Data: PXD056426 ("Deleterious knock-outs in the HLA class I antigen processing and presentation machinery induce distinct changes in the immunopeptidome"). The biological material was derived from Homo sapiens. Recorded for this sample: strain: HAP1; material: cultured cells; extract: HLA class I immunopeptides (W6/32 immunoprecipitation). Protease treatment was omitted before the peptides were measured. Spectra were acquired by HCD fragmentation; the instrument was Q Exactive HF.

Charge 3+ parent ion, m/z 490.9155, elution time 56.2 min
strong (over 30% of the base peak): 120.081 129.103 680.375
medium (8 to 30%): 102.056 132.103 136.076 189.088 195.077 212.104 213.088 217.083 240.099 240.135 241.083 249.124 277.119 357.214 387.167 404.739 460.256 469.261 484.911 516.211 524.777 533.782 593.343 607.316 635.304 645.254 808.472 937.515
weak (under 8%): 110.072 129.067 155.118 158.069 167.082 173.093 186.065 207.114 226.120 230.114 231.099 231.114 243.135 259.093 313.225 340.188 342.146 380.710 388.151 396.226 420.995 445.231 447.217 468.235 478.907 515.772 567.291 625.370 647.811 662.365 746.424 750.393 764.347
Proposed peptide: QEFEEKSGRTFL
P(correct): 0.99
Modifications: none; Formula: C65H99N17O22; Theoretical neutral mass: 1469.7151 Da; Bond coverage: 7 of 11; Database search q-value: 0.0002; Protein: RNA polymerase II subunit A C-terminal domain phosphatase SSU72 (SSU72, Q9NP77); Residues the ladder does not order: Q1-E2, G8-F11
Fragment ions:
132.103 → y1 +L
593.343 → y5
680.375 → y6 +S
808.472 → y7 +K
404.739 → y7^2
937.515 → y8 +E
469.261 → y8^2
533.782 → y9^2 +E
607.316 → y10^2 +F
662.365 → y6-18
396.226 → y7-17^2
460.256 → y8-18^2
524.777 → y9-18^2
240.099 → b2-18
241.083 → b2-17
387.167 → b3-18
388.151 → b3-17
516.211 → b4-18
645.254 → b5-18
230.114 → a2
484.911 → p-18^3
231.099 → int(EE-28)
231.114 → int(TF-18)
249.124 → int(TF)
259.093 → int(EE)
277.119 → int(EF)
102.056 → imm E
120.081 → imm F